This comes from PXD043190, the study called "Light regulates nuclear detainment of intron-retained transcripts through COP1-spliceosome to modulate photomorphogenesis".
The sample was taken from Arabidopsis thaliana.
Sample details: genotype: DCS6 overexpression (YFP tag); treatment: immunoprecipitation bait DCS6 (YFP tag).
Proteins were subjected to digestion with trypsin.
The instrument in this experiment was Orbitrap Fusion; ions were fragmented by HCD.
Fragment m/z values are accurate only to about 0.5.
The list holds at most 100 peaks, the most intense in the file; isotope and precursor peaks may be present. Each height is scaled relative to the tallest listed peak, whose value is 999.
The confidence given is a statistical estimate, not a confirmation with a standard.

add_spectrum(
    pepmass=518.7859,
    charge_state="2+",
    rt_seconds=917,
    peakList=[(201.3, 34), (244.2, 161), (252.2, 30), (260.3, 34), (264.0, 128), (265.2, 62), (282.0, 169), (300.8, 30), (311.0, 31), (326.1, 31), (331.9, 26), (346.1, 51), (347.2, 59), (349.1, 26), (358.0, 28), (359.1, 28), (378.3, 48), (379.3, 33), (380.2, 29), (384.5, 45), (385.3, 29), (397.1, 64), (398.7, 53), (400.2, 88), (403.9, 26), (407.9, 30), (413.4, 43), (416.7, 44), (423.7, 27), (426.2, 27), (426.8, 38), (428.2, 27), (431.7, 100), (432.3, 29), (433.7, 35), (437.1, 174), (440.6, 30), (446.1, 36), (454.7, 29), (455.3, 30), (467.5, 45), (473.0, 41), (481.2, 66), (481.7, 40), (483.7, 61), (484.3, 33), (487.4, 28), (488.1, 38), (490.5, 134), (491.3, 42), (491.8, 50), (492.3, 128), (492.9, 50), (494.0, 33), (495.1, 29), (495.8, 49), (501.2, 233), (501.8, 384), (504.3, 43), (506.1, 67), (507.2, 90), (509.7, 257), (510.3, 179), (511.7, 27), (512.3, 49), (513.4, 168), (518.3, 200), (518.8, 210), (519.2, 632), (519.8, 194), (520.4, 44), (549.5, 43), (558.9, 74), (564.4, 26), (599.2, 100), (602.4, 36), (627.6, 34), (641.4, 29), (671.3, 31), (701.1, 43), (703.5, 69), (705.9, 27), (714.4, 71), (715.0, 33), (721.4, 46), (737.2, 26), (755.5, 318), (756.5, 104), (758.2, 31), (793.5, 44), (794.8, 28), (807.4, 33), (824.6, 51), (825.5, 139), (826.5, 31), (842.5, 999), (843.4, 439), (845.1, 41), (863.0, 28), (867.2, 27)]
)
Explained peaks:
  244.2 y2
  400.2 y3
  513.4 y4
  641.4 y5
  755.5 y6
  842.5 y7
  490.5 y8^2+
  282.0 b3
  825.5 y7-17
  264.0 b3-18
  507.2 b5-17
  509.7 precursor-18^2+
  756.5 y6 iso1
  826.5 y7-17 iso1
  843.4 y7 iso1
Possible identities:
- GHSNQLRPK | 99%
Formula: C43H73N17O13 | Calculated mass: 1035.5574 Da | Explained intensity: 37% | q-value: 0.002 | Species: Arabidopsis thaliana | Measured neutral mass: 1035.557 Da